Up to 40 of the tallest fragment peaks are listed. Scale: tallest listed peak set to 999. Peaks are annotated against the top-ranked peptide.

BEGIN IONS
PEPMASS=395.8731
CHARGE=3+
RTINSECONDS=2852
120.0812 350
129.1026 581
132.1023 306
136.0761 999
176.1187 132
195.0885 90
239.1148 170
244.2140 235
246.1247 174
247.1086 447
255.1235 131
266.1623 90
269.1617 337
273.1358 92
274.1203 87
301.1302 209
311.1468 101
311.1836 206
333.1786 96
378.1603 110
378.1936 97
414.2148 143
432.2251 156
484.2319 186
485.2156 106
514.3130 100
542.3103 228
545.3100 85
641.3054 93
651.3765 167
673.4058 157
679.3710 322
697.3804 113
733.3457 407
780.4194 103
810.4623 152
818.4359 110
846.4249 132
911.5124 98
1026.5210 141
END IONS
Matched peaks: y1 (132.10), y2 (269.16), y3 (432.23), y4 (545.31), y5 (673.41), y6 (810.46), y7 (911.51), b5 (641.31), y3-18 (414.21), a2 (247.11), internal HKIY (542.31), immonium Y (136.08)
Rank 1: [-17.0265]-QYTHKIYHL - very strong
Mods: cyclisation to pyroglutamate on the N-terminus | Bonds covered: 7 of 8 | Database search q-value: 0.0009 | Residues whose order the peaks leave open: Q1-Y2

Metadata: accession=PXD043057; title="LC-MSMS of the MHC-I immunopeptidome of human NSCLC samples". The sample originates from Homo sapiens. Conditions of this sample: material: lung tumor tissue; clinical group: non-small cell lung carcinoma; extract: MHC class I immunoprecipitation (W6/32), eluted peptides. Sample preparation did not include digestion with a protease. The mass spectrometer was orbitrap.